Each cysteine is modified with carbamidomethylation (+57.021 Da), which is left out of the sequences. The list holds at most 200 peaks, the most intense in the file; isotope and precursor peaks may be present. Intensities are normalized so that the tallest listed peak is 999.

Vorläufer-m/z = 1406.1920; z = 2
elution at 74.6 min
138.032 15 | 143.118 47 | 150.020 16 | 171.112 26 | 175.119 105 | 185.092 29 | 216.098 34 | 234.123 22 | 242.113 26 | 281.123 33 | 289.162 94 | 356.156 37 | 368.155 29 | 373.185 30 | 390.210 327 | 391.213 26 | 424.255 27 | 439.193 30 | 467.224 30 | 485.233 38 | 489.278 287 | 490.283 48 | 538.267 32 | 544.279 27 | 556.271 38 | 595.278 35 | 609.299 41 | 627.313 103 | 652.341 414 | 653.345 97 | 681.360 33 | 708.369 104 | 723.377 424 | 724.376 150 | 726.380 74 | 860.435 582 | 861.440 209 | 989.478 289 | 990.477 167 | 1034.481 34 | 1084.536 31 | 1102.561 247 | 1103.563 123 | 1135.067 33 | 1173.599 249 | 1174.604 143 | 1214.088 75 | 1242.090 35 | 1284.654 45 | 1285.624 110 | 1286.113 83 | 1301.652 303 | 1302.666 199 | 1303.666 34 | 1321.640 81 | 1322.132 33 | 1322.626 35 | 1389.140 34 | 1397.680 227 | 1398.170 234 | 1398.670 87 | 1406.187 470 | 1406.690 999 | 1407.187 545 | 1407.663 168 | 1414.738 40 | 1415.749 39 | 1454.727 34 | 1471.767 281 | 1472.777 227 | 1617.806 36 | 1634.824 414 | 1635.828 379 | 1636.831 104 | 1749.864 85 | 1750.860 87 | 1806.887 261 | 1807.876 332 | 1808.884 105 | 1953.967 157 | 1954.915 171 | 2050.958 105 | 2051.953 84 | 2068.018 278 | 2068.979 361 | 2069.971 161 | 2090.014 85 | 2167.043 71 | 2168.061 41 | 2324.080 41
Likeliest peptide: GIASGGTTVNFGDYGIQALEHAYVTNR
How sure: 99%
Modified residues: none
Elemental formula: C123H187N35O41
Calculated monoisotopic mass: 2810.3624 Da
Bonds covered: 23 of 26
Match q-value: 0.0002
Species: Mycobacterium tuberculosis
Neutral mass: 2810.369 Da
Order not shown by the fragments: G1-I2, G5-T7
Annotated peaks: 1406.690 p^2+ iso1, 860.435 y7, 1407.187 p^2+ iso2, 1406.187 p^2+, 723.377 y6, 652.341 y5, 1634.824 y14, 1635.828 y14 iso1, 1807.876 y16 iso1, 390.210 y3, 1301.652 y11, 989.478 y8, 489.278 y4, 1471.767 y13, 2068.018 y18, 1806.887 y16, 1173.599 y10, 1102.561 y9, 1472.777 y13 iso1, 861.440 y7 iso1, 1302.666 y11 iso1, 990.477 y8 iso1, 1953.967 y17, 724.376 y6 iso1, 1174.604 y10 iso1, 1103.563 y9 iso1, 1285.624 y24^2+, 1808.884 y16 iso2, 2050.958 y18-NH3, 175.119 y1, 1636.831 y14 iso2, 627.313 b8-H2O, 653.345 y5 iso1, 289.162 y2, 1750.860 y15 iso1, 1749.864 y15, 2051.953 y18-NH3 iso1, 1286.113 y24^2+ iso1, 726.380 b9-H2O, 2167.043 y19, 490.283 y4 iso1, 143.118 a2, 2168.061 y19 iso1, 1414.738 y12, 1415.749 y12 iso1, 1617.806 y14-NH3, 1242.090 y23^2+, 216.098 int. TN, 1454.727 y13-NH3, 1303.666 y11 iso2, 1034.481 y18^2+, 1084.536 y9-H2O, 373.185 y3-NH3, 544.279 b7, 391.213 y3 iso1, 171.112 b2

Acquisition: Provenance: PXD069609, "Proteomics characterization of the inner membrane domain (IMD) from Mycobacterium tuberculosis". Organism of origin: Mycobacterium tuberculosis TBR27. Recorded for this sample: material: inner membrane domain fraction; medium: Middlebrook 7H9 with OADC. Proteins were cut into peptides with trypsin. Instrument of acquisition: Q Exactive.